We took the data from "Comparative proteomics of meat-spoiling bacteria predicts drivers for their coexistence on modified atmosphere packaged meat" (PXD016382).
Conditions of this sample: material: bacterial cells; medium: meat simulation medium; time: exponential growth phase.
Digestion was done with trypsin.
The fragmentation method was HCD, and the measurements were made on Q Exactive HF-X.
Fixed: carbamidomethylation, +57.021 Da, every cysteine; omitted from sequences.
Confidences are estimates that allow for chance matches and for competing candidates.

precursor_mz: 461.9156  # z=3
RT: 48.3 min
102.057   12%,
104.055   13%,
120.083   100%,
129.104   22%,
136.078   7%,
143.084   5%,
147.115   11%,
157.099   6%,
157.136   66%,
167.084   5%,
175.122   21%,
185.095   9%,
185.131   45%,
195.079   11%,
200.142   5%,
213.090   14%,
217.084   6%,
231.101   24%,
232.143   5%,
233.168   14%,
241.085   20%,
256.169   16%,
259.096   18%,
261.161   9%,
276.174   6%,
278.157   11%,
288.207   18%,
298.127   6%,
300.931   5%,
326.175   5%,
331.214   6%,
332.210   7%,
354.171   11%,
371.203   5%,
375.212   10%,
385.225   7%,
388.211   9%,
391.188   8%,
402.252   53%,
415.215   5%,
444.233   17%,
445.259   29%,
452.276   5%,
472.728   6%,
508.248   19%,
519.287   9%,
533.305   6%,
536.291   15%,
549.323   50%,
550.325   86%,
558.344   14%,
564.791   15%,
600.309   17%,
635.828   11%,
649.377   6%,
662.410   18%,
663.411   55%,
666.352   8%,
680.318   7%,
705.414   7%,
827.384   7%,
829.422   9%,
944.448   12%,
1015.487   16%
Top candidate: LAALADYFKKDE
Probability: 99%
Runners-up: n/a
Theoretical neutral mass: 1382.7082 Da; Precursor error: +12.1 ppm; Matched intensity: 35%; Protein match: DNA-binding protein (BTBSAS_30092, A0A291KE66); Organism: Brochothrix thermosphacta
Identified fragments: 391.188 [y(3)], 519.287 [y(4)], 666.352 [y(5)], 829.422 [y(6)], 415.215 [y(6)^2], 944.448 [y(7)], 472.728 [y(7)^2], 1015.487 [y(8)], 508.248 [y(8)^2], 564.791 [y(9)^2], 600.309 [y(10)^2], 635.828 [y(11)^2], 185.131 [b(2)], 256.169 [b(3)], 157.136 [a(2)], 102.057 [imm E], 120.083 [imm F], 136.078 [imm Y]
Probably co-isolated: MKDSAFFINVGR (3+), giving 175.122 [y(1)], 232.143 [y(2)], 331.214 [y(3)], 445.259 [y(4)], 558.344 [y(5)], 680.318 [b(6)], 705.414 [y(6)], 827.384 [b(7)]